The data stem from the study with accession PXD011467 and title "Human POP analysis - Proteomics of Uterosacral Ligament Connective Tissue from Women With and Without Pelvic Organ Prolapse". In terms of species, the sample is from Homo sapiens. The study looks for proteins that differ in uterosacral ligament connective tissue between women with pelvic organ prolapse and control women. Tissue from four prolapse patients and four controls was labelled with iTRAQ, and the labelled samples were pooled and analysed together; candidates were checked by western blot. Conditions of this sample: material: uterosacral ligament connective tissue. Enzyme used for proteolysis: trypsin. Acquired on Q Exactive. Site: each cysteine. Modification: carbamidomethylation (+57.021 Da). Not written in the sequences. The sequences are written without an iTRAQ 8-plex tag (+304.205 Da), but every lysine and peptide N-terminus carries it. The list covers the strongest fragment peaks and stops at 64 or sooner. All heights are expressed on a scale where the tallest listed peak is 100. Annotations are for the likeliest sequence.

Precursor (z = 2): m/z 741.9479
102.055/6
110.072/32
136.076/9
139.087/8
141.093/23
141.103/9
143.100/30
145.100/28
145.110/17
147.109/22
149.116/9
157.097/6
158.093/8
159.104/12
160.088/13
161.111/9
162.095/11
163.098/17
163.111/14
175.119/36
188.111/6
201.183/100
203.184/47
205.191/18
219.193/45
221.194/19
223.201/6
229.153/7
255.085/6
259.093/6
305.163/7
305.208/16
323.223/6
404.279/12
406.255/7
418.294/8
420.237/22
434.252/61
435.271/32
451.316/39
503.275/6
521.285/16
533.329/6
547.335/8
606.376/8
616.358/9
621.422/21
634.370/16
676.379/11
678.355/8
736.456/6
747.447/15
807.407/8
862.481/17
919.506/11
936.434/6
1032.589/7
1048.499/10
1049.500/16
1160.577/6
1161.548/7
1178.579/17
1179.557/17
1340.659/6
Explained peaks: y1+ 451.316; y3+ 621.422; y4+ 736.456; b1+ 434.252; b2+ 521.285; b3+ 634.370; b4+ 747.447; b5+ 862.481; b6+ 919.506; b7+ 1032.589; b2-H2O+ 503.275; b3-H2O+ 616.358; a1+ 406.255; a3+ 606.376; imm E 102.055
Call: ESLIDGIK
Match confidence: 70%
Also possible: ESILDGLK, probability 30%